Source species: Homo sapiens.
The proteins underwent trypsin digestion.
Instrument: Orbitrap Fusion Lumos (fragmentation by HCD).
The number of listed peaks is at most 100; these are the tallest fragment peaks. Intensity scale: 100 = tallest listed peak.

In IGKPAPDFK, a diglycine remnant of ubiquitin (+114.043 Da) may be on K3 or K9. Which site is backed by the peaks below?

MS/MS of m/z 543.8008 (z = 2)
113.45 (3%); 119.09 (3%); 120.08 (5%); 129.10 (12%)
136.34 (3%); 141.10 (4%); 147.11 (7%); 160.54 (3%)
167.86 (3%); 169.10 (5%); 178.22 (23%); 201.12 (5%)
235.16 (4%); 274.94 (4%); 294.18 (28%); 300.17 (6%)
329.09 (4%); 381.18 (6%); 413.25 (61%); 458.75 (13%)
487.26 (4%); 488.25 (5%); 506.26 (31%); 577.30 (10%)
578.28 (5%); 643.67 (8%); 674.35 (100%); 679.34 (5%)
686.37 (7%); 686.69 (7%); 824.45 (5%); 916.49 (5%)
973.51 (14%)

The modified residue is K3: IGK(gg)PAPDFK. Take b3 at 413.25, y4 at 506.26 and y6 at 674.35: this evidence fits K3 and not K9.

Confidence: very high, 99%
Marked peaks:
immonium F	120.08
y1-H2O	129.10
int PA-CO	141.10
y1	147.11
int PA	169.10
y2	294.18
int GK(gg)	300.17
int PAPD	381.18
b3	413.25
y7++	458.75
y8++	487.26
y4-H2O	488.25
y4	506.26
y5	577.30
y6	674.35
y7	916.49
y8	973.51